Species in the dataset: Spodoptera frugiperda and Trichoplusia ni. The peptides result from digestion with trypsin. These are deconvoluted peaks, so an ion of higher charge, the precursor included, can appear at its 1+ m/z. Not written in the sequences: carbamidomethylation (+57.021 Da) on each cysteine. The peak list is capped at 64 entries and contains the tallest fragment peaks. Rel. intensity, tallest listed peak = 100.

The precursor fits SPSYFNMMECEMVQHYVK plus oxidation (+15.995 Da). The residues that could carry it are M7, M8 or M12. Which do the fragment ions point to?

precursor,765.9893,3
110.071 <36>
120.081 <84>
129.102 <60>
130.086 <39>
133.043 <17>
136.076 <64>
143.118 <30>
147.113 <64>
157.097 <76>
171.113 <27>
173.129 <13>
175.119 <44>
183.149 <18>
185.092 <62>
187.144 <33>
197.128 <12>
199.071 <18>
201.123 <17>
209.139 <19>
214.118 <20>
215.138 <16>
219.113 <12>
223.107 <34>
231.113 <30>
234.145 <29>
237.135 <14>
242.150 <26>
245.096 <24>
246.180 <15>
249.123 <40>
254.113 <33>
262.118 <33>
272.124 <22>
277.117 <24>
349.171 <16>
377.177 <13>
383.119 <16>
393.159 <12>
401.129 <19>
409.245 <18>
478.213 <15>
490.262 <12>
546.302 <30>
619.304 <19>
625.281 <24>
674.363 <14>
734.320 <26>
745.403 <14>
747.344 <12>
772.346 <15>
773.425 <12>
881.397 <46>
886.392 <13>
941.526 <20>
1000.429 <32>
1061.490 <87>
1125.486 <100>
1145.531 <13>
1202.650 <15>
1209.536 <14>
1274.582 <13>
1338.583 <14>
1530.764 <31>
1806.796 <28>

Assigned site M12: SPSYFNMMECEM[Oxidation]VQHYVK. Compatible with y9 at 1209.536 and y10 at 1338.583: M12. Not compatible: M8. Modification at M12 explains y9 at 1209.536 and y10 at 1338.583; modification at M7 does not.

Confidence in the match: confident, 99%
Matched peaks: 120.081: immonium F; 157.097: a2; 147.113: y1; 136.076: immonium Y; 185.092: b2; 129.102: y1-H2O; 130.086: y1-NH3; 110.071: immonium H; 254.113: b3-H2O; 546.302: y4; 272.124: b3; 409.245: y3; 133.043: immonium C(cam); 246.180: y2; 1209.536: y9; 674.363: y5; 1338.583: y10; 1274.582: y10-CH4SO; 773.425: y6; 393.159: int. FNM